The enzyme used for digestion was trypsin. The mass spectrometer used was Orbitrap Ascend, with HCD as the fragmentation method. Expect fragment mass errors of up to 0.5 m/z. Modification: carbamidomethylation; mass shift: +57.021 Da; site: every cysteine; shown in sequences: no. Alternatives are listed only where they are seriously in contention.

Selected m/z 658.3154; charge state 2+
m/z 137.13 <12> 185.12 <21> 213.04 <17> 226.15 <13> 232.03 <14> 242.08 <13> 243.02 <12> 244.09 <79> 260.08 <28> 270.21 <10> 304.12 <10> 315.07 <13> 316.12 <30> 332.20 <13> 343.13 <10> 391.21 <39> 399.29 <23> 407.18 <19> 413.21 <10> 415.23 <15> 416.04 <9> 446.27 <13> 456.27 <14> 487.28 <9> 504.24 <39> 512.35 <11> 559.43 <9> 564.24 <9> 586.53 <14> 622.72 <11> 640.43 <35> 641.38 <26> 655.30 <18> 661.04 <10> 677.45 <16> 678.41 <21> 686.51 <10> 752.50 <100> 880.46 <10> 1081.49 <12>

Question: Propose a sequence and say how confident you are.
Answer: FSSNQPPAAGSSR[Label:13C(6)15N(4)] (99%)

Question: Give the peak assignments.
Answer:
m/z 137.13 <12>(?) 185.12 <21>(y1) 213.04 <17>(?) 226.15 <13>(?) 232.03 <14>(?) 242.08 <13>(?) 243.02 <12>(?) 244.09 <79>(?) 260.08 <28>(?) 270.21 <10>(?) 304.12 <10>(b3-H2O) 315.07 <13>(?) 316.12 <30>(?) 332.20 <13>(?) 343.13 <10>(?) 391.21 <39>(?) 399.29 <23>(?) 407.18 <19>(?) 413.21 <10>(?) 415.23 <15>(?) 416.04 <9>(?) 446.27 <13>(?) 456.27 <14>(?) 487.28 <9>(y5) 504.24 <39>(?) 512.35 <11>(?) 559.43 <9>(?) 564.24 <9>(b5) 586.53 <14>(?) 622.72 <11>(?) 640.43 <35>(?) 641.38 <26>(?) 655.30 <18>(y7) 661.04 <10>(?) 677.45 <16>(?) 678.41 <21>(?) 686.51 <10>(?) 752.50 <100>(y8) 880.46 <10>(y9) 1081.49 <12>(y11)

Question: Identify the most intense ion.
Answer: The identity of the m/z 752.50 peak is y8: the last 8 residues (PPAAGSSR), charge 1+.

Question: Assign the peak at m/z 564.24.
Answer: m/z 564.24 is identified as b5, representing the first 5 residues (FSSNQ), charge 1+.

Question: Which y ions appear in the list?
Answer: y1, y5, y7, y8, y9 and y11.

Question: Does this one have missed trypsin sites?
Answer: No site was missed.